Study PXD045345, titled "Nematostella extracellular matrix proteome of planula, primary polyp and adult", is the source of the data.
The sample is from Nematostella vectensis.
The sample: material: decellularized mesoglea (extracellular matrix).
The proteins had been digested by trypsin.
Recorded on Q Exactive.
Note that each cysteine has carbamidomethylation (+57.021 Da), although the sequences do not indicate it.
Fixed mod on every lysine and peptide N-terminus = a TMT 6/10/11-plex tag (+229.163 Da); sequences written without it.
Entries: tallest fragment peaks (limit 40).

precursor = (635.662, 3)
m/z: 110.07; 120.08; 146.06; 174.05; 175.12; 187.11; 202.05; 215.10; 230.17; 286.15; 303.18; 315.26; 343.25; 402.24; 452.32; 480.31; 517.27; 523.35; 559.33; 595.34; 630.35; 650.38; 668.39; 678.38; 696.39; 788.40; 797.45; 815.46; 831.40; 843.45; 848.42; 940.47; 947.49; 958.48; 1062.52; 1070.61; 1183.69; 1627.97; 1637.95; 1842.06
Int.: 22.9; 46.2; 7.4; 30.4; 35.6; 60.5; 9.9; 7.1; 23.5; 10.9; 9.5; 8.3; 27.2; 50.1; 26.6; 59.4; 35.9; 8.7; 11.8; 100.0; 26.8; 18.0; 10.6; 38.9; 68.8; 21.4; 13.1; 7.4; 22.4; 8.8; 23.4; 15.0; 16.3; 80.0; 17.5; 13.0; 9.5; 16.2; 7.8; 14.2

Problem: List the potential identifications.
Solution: IHDTFDVW[Dioxidation]IDVQR
Conf.: 0.90

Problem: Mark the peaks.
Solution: 175.12 = y1, 303.18 = y2, 402.24 = y3, 517.27 = y4, 630.35 = y5, 848.42 = y6, 947.49 = y7, 1062.52 = y8, 343.25 = b1, 480.31 = b2, 595.34 = b3, 696.39 = b4, 843.45 = b5, 958.48 = b6, 286.15 = y2-NH3, 831.40 = y6-NH3, 678.38 = b4-H2O, 940.47 = b6-H2O, 315.26 = a1, 452.32 = a2, 668.39 = a4, 815.46 = a5, 187.11 = int(DV-CO), 215.10 = int(DV), 110.07 = H immonium, 120.08 = F immonium, 230.17 = whole tag

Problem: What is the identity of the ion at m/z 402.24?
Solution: Identity of m/z 402.24: y3 - the last 3 residues (VQR), charge 1+.